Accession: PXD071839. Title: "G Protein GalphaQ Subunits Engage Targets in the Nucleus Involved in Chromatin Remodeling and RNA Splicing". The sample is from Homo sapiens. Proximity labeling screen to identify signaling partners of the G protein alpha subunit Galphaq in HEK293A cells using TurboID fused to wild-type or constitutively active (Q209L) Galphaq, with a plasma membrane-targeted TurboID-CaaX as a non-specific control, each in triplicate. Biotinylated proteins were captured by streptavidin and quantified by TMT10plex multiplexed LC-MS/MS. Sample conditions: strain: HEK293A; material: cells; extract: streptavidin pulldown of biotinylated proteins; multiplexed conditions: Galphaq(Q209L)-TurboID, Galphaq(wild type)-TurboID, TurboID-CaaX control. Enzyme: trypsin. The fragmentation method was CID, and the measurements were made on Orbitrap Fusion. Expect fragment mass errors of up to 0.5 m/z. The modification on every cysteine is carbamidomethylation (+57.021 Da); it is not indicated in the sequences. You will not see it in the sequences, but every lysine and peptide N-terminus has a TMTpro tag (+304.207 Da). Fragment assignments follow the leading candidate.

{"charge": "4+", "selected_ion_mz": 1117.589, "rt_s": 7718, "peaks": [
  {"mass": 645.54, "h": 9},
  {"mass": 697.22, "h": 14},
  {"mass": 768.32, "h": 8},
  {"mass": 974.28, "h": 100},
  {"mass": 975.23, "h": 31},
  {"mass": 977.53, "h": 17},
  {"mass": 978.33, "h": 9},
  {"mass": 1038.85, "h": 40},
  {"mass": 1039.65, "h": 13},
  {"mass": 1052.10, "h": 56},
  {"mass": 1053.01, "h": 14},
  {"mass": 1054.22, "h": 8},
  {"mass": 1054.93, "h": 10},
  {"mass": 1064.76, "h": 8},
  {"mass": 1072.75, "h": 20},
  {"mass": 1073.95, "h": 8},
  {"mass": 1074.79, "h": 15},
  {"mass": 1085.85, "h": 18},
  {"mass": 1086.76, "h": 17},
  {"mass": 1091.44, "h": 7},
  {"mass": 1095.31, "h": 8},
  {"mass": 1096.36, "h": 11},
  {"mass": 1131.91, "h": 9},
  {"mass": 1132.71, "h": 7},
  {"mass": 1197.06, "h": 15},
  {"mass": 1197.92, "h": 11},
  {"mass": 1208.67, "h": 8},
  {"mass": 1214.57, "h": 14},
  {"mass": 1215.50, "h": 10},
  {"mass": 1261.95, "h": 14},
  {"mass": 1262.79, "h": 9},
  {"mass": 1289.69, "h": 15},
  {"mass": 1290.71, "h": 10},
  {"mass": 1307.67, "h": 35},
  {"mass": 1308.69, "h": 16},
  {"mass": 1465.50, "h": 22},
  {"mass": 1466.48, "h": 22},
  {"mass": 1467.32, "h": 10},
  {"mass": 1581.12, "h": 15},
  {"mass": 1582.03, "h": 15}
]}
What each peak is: 645.54 [y3-H2O], 697.22 [y7++], 1038.85 [y13++], 1064.76 [b7], 1131.91 [y15++], 1197.06 [y16++ or b20++], 1208.67 [b9], 1261.95 [y17++], 1289.69 [b10-H2O], 1290.71 [b10-H2O isotope], 1307.67 [b10], 1308.69 [b10 isotope], 1581.12 [y23++]
Proposed peptide: TEVEETAGSVPAEELVEMDAEPQEAEPAKELVK (confidence 0.90)
Mods: only the fixed ones
Chemical formula: C175[13C]21H319N39[15N]6O69S
Calculated mass: 4466.3084 Da
Bonds covered: 7 of 32
From protein: A-kinase anchor protein 12 (AKAP12, Q02952)
Taxon: Homo sapiens
Observed mass: 4466.327 Da
Residues the ladder does not order: T1-A7, G8-S9, P11-V16, E17-M18, D19-A20, E21-E26, P27-K33